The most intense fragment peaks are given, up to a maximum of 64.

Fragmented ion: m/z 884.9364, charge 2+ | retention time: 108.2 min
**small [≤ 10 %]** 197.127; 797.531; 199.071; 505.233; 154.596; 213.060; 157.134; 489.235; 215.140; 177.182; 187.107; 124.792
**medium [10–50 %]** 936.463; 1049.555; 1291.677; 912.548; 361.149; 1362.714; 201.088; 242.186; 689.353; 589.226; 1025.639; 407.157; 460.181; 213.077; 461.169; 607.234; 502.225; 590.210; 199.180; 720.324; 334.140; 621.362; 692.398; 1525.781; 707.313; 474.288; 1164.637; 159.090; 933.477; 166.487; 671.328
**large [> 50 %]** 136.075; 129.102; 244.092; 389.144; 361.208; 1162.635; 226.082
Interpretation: ENYAELLEDAFLKN[Deamidated]V (prob. 0.99)
Elemental formula: C80H121N17O28
Calculated monoisotopic mass: 1767.8567 Da
Backbone bonds with an ion: 10 of 14
Precursor neutral mass: 1767.858 Da
Residues the ladder does not order: E1-N2, E8-D9, K13-V15
Identified fragments: y3 = 361.208 | y4 = 474.288 | y5 = 621.362 | y6 = 692.398 | y8 = 936.463 | y9 = 1049.555 | y10 = 1162.635 | y11 = 1291.677 | y12 = 1362.714 | y13 = 1525.781 | b2 = 244.092 | b3 = 407.157 | b5 = 607.234 | b6 = 720.324 | b2-H2O = 226.082 | b3-H2O = 389.144 | b4-H2O = 460.181 | b4-NH3 = 461.169 | b5-H2O = 589.226 | b5-NH3 = 590.210 | internal AE = 201.088 | internal LK = 242.186 | internal DAF = 334.140 | imm. Y = 136.075

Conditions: The analysed material came from Homo sapiens. Acquired with HCD fragmentation.